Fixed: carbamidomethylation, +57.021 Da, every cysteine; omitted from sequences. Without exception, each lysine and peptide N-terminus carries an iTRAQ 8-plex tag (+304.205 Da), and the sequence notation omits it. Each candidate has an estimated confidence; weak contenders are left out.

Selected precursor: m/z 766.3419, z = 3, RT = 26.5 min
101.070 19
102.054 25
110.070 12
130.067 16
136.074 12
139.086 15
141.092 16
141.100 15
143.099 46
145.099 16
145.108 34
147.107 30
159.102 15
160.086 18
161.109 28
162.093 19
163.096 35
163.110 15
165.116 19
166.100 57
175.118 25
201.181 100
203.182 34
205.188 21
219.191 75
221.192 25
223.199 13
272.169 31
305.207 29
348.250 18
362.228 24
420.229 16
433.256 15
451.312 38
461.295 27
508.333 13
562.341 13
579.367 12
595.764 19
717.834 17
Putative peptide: WRDES(ph)DDEEGDQK [90%]
Share of listed intensity explained: 12%; Bond coverage: 2 of 12; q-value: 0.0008
Peak identities: 101.070 imm(Q), 102.054 imm(E), 451.312 y1, 562.341 y2-NH3, 579.367 y2, 595.764 b7-H3PO4 2+

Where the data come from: The sample was prepared from Drosophila melanogaster. Experimental condition: material: male reproductive system (testis, accessory gland, ejaculatory duct, ejaculatory bulb); extract: TiO2 phosphopeptide enrichment; mixed conditions: Wolbachia wMel-infected and uninfected males, 3 replicates each. Protein digestion was performed with trypsin. Run on Q Exactive HF, fragmented with HCD.